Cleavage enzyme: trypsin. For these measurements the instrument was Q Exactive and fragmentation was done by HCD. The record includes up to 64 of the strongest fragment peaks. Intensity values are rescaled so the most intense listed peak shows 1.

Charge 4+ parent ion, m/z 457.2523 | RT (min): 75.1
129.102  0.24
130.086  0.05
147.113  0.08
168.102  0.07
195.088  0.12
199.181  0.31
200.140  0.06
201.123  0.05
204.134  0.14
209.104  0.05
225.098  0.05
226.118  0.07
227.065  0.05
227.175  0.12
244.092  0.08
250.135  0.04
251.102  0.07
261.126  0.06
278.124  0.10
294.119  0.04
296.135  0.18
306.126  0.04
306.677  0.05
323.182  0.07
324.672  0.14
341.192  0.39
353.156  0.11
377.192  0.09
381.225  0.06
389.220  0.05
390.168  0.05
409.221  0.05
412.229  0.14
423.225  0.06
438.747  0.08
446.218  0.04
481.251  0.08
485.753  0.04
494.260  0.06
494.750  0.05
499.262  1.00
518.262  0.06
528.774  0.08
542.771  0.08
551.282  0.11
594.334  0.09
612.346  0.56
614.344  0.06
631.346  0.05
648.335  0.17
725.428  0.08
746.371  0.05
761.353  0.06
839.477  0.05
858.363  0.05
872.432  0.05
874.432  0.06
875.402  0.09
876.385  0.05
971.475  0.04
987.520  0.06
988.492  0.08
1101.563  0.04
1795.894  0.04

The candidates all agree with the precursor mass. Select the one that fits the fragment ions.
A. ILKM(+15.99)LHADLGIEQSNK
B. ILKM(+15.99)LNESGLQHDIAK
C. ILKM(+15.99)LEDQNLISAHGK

Option C. For the b and y ions, the match counts are 2 for A, 3 for B and 16 for C.

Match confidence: 0.99
Peaks accounted for: y1-H2O (129.102), y1-NH3 (130.086), y1 (147.113), int. HG (195.088), a2 (199.181), int. IS (201.123), y2 (204.134), int. AH (209.104), b2 (227.175), int. DQ (244.092), y5²⁺ (250.135), int. M(+15.99)L (261.126), int. SAH-H2O (278.124), int. SAH (296.135), y6²⁺ (306.677), y9³⁺ (323.182), y3 (341.192), int. SAHG (353.156), int. LKM(+15.99) (389.220), int. M(+15.99)LE (390.168), int. ISAH (409.221), y4 (412.229), y5-H2O (481.251), b8-NH3²⁺ (485.753), b8²⁺ (494.260), y5 (499.262), int. KM(+15.99)LE (518.262), b9-NH3²⁺ (542.771), b9²⁺ (551.282), y6-H2O (594.334), y6 (612.346), y7 (725.428), y8 (839.477), b8 (987.520), b9 (1101.563)